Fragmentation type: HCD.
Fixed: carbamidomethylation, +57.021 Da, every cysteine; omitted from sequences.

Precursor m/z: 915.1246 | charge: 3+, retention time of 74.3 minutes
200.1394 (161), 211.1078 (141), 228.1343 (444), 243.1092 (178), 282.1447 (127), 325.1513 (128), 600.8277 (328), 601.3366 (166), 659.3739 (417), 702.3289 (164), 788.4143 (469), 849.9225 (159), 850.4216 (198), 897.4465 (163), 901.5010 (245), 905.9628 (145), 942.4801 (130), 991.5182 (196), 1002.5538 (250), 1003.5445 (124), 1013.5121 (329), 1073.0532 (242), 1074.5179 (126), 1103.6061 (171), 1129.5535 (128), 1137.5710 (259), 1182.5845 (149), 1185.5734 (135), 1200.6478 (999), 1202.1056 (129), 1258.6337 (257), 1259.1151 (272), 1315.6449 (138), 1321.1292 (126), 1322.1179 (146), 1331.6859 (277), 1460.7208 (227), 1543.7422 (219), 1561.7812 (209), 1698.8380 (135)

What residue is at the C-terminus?
K = lysine.

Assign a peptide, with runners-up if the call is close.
{"LNNQEYVLAHTEMPTTLEGAEAAIK": "high"}

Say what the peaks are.
200.1394: a2 | 211.1078: b2-17 | 228.1343: b2 | 243.1092: internal NQ | 325.1513: b3-17 | 600.8277: y12^2 | 659.3739: y7 | 788.4143: y8 | 849.9225: y16^2 | 850.4216: y16^2 M+1 | 901.5010: y9 | 991.5182: y19^2 | 1002.5538: y10 | 1073.0532: y20^2 | 1137.5710: y21^2 | 1182.5845: b10 | 1200.6478: y12 | 1258.6337: y23^2 | 1315.6449: y24^2 | 1331.6859: y13 | 1460.7208: y14 | 1561.7812: y15 | 1698.8380: y16

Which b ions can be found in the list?
b2 and b10.

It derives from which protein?
Spectrin beta chain, non-erythrocytic 1 (SPTBN1, Q01082), residues 1185 to 1209.

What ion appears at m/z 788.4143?
Peak at m/z 788.4143, assigned y8: the last 8 residues (EGAEAAIK), charge 1+.

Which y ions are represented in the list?
y7, y8, y9, y10, y12, y13, y14, y15, y16, y19, y20, y21, y23 and y24.